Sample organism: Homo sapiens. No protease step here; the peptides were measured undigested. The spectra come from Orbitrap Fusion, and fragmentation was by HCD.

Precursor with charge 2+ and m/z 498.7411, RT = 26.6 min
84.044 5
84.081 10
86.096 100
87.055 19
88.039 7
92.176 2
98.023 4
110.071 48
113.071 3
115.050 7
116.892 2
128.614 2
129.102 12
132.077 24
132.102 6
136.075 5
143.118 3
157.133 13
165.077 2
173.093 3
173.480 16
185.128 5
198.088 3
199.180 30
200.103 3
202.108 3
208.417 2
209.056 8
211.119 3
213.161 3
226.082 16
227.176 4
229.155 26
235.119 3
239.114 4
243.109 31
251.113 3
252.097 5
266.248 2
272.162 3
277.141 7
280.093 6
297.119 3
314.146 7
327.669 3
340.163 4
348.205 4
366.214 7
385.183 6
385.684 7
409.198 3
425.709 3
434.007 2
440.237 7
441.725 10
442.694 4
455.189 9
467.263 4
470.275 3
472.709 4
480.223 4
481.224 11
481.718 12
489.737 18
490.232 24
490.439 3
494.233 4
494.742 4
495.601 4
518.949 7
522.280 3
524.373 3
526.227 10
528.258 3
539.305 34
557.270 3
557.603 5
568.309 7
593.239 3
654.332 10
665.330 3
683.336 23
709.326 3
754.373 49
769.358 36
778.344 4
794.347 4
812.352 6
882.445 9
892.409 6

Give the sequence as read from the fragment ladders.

The 2+ precursor ion, m/z 498.7411, has neutral mass 995.468 Da.

y series, C-terminal end first, starting from the mass of water plus a proton (19.018):
y1 132.102: +113.084 = L/I
y2 229.155: +97.053 = P
y3 366.214: +137.059 = H
y4 467.263: +101.049 = T
y5 568.309: +101.046 = T
y6 683.336: +115.027 = D
y7 754.373: +71.037 = A
How far from the last y ion to MH+? 242.10 = a gap, perhaps N + Q

b ladder from the N-terminus, baseline proton = 1.007:
b2 243.109: +242.102 = a gap, perhaps N + Q
b3 314.146: +71.037 = A

These steps get as far as {242.102}ADTTHPL, leaving the gaps open. L is written for L/I.

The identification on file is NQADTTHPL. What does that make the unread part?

Gap 242.102 -> NQ (242.102)
Peptide mass: 995.467 Da (calculated).

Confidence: 99%
Fragment matches:
86.096 imm(L/I)
754.373 y7
110.071 imm(H)
243.109 b2
229.155 y2
490.232 precursor-NH3^2+
683.336 y6
87.055 a1
489.737 precursor-H2O^2+
226.082 b2-NH3
455.189 DTTH internal
88.039 imm(D)
568.309 y5
366.214 y3
314.146 b3
132.102 y1
84.044 imm(Q-NH3)
467.263 y4
340.163 TTH internal
348.205 y3-H2O
239.114 TH internal
235.119 HP internal
665.330 y6-H2O
211.119 TH-CO internal
297.119 b3-NH3
200.103 QA internal